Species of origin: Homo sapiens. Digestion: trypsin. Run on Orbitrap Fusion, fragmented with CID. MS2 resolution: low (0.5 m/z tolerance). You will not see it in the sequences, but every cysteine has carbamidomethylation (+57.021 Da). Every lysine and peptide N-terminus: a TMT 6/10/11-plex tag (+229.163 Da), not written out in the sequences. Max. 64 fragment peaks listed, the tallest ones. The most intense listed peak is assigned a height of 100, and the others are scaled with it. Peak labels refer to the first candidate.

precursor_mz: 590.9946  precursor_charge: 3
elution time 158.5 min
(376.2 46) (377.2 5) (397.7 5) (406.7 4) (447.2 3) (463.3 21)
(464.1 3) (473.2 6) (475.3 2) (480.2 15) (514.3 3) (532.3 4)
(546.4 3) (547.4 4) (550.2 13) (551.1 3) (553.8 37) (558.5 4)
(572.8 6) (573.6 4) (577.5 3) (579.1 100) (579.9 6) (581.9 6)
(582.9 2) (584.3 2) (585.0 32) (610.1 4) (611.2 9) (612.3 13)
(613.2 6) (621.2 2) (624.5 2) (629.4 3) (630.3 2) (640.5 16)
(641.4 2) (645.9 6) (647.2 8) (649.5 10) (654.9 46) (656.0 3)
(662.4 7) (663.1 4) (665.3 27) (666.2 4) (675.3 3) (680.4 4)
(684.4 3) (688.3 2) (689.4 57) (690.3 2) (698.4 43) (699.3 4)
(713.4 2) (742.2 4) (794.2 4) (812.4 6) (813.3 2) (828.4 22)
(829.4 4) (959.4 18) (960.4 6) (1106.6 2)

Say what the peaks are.
376.2: y1 +K
463.3: y2 +S
550.2: y3 +S
665.3: y4 +D
812.4: y5 +F
612.3: b4
713.4: b5 +T
828.4: b6 +D
959.4: b7 +M
480.2: b7²⁺
1106.6: b8 +F
553.8: b8²⁺
611.2: b9²⁺ +D
654.9: b10²⁺ +S
698.4: b11²⁺ +S
647.2: y4-H2O
689.4: b11-H2O²⁺
585.0: precursor-H2O³⁺
377.2: y1 M+1
464.1: y2 M+1
551.1: y3 M+1
613.2: b4 M+1
666.2: y4 M+1
813.3: y5 M+1
829.4: b6 M+1
960.4: b7 M+1

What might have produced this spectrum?
VLGITDMFDSSK
P(correct): 99%